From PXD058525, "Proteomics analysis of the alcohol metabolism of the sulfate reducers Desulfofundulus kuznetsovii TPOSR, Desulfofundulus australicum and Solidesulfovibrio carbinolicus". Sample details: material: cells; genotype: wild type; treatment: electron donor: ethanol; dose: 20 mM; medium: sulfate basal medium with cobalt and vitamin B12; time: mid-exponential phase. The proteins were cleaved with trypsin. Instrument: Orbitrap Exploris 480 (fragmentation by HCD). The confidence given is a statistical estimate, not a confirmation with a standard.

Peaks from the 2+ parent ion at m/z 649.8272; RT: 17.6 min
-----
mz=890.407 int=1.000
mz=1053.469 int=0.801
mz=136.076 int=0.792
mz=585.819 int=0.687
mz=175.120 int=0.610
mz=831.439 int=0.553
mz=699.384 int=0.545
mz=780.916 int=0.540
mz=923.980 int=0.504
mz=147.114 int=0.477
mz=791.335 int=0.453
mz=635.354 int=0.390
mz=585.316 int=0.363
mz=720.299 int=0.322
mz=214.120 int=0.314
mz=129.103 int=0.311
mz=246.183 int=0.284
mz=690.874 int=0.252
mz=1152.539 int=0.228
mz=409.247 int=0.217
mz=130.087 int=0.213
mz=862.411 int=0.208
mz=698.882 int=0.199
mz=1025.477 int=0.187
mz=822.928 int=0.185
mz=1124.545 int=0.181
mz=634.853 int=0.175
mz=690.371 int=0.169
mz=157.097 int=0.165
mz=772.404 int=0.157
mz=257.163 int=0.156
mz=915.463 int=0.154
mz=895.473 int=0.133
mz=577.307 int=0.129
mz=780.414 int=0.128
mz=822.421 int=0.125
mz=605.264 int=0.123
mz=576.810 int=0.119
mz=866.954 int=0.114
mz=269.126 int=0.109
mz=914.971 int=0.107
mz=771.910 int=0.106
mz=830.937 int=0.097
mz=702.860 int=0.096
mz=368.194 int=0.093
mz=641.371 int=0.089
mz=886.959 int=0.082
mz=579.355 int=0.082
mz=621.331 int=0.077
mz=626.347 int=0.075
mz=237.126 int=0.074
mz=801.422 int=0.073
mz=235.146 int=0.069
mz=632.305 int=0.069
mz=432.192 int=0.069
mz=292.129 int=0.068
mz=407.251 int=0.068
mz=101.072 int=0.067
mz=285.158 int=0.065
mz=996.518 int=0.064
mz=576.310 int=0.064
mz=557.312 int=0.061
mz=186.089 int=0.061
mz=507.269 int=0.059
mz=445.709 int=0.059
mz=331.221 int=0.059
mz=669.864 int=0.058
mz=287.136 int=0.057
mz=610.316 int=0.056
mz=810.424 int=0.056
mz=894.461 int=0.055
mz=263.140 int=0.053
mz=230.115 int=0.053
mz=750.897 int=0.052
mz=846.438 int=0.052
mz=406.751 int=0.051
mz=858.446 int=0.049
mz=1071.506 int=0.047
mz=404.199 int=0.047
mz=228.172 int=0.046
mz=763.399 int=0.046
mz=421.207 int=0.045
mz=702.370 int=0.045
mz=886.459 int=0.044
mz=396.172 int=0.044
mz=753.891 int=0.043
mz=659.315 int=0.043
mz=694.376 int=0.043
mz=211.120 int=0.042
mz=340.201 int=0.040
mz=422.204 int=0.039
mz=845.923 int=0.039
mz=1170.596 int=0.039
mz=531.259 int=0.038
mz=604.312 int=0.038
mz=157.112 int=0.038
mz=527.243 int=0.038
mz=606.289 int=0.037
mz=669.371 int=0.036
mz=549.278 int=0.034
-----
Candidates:
  ARDFDDAVYVK: confident
Modified residues: none
Elemental formula: C58H87N15O19
Precursor mass error: +7.4 ppm
Order taken from the database: A1-R2, D3-D5
Peak identities: 129.103 -> y1-H2O, 130.087 -> y1-NH3, 136.076 -> Y immonium, 147.114 -> y1, 211.120 -> b2-NH3, 228.172 -> y2-H2O, 246.183 -> y2, 396.172 -> b7++, 409.247 -> y3, 445.709 -> b8++, 527.243 -> b9++, 579.355 -> y5, 694.376 -> y6, 720.299 -> b6, 791.335 -> b7, 862.411 -> a8, 890.407 -> b8, 1025.477 -> a9, 1053.469 -> b9, 1071.506 -> y9, 1124.545 -> a10, 1152.539 -> b10